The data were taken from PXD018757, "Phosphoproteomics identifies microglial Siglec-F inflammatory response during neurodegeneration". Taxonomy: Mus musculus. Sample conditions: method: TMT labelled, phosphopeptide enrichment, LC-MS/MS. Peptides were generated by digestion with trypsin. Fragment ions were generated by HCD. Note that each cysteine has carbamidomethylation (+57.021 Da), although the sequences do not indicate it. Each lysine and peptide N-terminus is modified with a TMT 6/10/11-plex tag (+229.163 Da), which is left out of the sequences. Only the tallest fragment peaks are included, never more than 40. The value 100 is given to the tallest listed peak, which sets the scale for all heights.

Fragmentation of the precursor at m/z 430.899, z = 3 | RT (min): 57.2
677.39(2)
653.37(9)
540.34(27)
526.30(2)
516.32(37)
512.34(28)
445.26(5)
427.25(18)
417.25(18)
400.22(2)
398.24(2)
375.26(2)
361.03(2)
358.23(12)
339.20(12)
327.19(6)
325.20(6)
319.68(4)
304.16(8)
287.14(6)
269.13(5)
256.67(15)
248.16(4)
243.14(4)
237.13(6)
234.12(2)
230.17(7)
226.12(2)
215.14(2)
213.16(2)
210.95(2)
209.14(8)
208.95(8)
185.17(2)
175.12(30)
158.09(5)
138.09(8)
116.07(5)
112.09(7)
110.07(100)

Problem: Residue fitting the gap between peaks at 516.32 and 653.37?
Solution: The match is histidine (H): gap 137.05, residue mass 137.06.

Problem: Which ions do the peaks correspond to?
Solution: 110.07: imm. H | 112.09: imm. R-NH3 | 158.09: y1-NH3 | 175.12: y1 | 185.17: int. VL-CO | 209.14: int. HV-CO | 213.16: int. VL | 215.14: int. LE-CO | 230.17: intact tag | 237.13: int. HV | 243.14: int. LE | 287.14: y2-NH3 | 304.16: y2 | 327.19: y5^2+ | 339.20: b4-H3PO4^2+ | 358.23: b1 | 398.24: precursor-H3PO4^3+ | 400.22: y3-NH3 | 417.25: y3 | 427.25: b2-H3PO4 | 516.32: y4 | 540.34: b3-H3PO4 | 653.37: y5 | 677.39: b4-H3PO4

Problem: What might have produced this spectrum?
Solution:
  QS[Phospho]IHVLER 99%

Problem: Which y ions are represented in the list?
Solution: y1, y2, y3, y4 and y5.

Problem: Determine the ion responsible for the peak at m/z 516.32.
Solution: m/z 516.32 is assigned as y4, that is, the last 4 residues (VLER), charge 1+.